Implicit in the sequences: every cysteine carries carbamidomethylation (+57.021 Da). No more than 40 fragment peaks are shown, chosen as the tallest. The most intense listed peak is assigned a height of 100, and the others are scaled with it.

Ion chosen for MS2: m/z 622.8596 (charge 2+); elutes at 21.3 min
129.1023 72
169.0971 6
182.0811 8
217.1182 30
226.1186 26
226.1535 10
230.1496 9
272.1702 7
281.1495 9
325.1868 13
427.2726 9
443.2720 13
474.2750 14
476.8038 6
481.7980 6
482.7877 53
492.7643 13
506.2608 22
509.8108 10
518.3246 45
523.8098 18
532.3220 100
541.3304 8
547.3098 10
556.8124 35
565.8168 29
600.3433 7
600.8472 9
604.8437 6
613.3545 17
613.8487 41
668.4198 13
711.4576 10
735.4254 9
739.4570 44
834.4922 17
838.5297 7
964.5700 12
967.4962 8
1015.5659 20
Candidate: TKGRPKAPQVY
Match probability: 99%
Runners-up: none in contention
Chemical formula: C56H93N17O15
Calculated mass: 1243.7037 Da
Mass error: +0.8 ppm
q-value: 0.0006
Measured neutral mass: 1243.705 Da
Residues whose order the peaks leave open: T1-K2, G3-R4, P5-K6, P8-Q9
Peak annotations:
129.1023 72 ?
169.0971 6 internal-AP
182.0811 8 y1
217.1182 30 ?
226.1186 26 internal-PQ
226.1535 10 internal-PK
230.1496 9 b2
272.1702 7 ?
281.1495 9 y2
325.1868 13 internal-PQV
427.2726 9 ?
443.2720 13 b4
474.2750 14 b9-NH3 2+
476.8038 6 ?
481.7980 6 ?
482.7877 53 b9 2+
492.7643 13 ?
506.2608 22 y4
509.8108 10 ?
518.3246 45 ?
523.8098 18 b10-NH3 2+
532.3220 100 b10 2+
541.3304 8 ?
547.3098 10 ?
556.8124 35 ?
565.8168 29 ?
600.3433 7 ?
600.8472 9 ?
604.8437 6 ?
613.3545 17 ?
613.8487 41 precursor-H2O 2+
668.4198 13 b6
711.4576 10 a7
735.4254 9 ?
739.4570 44 b7
834.4922 17 ?
838.5297 7 ?
964.5700 12 b9
967.4962 8 ?
1015.5659 20 y9

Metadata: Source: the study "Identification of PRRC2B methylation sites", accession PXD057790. Organism: Homo sapiens. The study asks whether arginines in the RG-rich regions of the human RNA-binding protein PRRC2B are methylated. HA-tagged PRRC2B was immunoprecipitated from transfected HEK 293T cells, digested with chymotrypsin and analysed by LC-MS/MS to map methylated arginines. The protease here was chymotrypsin. Spectra from Q Exactive, fragmentation method HCD.